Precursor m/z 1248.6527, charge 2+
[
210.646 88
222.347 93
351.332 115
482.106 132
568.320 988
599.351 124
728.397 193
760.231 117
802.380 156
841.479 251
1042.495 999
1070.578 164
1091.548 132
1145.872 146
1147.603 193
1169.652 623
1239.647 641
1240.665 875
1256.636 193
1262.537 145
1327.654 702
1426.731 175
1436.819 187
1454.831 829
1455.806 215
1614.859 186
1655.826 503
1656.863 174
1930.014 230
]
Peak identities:
ion	m/z
y5	568.320
y10	1042.495
y12 +TI	1256.636
y13 +A	1327.654
y14 +V	1426.731
y16 +TQ	1655.826
b6	599.351
b7 +E	728.397
b8 +I	841.479
b10 +TQ	1070.578
b11 +V	1169.652
b12 +A	1240.665
b14 +TI	1454.831
b14-H2O	1436.819
p-H2O(2+)	1239.647
Plausible peptides:
  KVGGKEEITQVATISANSDHNIGK | 0.90
PTMs: none; Calculated mass: 2495.2980 Da; Mass error: -2.9 ppm; Species: Helicobacter pylori; Measured neutral mass: 2495.291 Da

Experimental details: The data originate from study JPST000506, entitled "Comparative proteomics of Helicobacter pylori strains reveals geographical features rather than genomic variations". Bacterial cell lysates digested with trypsin, with phosphopeptide analysis; LC-MS/MS on Q Exactive and TripleTOF 5600 instruments. The sample: organism: Helicobacter pylori. Proteolysis: trypsin.